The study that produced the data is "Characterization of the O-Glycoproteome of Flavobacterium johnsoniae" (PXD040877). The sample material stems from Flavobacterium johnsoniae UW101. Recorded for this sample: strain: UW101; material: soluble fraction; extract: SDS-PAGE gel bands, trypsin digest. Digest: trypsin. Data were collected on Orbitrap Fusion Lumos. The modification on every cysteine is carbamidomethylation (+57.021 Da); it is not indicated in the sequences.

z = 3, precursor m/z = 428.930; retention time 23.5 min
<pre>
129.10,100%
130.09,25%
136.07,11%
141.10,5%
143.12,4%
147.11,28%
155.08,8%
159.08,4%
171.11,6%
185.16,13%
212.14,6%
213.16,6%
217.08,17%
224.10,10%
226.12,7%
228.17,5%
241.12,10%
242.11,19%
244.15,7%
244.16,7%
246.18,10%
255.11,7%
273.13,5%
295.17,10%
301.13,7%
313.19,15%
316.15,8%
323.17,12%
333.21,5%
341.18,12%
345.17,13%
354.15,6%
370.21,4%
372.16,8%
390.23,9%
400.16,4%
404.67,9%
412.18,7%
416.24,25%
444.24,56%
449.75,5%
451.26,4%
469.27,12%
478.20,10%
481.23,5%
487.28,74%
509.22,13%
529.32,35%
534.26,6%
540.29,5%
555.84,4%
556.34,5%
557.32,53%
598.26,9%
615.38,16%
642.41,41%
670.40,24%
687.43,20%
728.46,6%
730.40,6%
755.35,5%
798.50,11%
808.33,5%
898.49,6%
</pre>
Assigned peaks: 129.10 = y1-H2O | 130.09 = y1-NH3 | 147.11 = y1 | 224.10 = int. PGS-H2O | 228.17 = y2-H2O | 242.11 = int. PGS | 244.15 = y5²⁺ | 246.18 = y2 | 333.21 = y3 | 341.18 = int. PGSV | 345.17 = b3 | 370.21 = int. KPGS | 390.23 = y4 | 416.24 = a4 | 444.24 = b4 | 469.27 = y5-H2O | 487.28 = y5 | 529.32 = a5 | 540.29 = b5-NH3 | 555.84 = y11-H2O²⁺ | 556.34 = y11-H2O²⁺ isotope | 557.32 = b5 | 615.38 = y6 | 642.41 = a6 | 670.40 = b6 | 728.46 = y7 | 798.50 = b7
Best match: RGMVIIKPGSVK (prob. 99%)
PTMs: none
Chemical formula: C57H105N17O14S
Calculated mass: 1283.7748 Da
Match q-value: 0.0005
Organism: Flavobacterium johnsoniae
Neutral mass: 1283.768 Da
Order taken from the database: R1-M3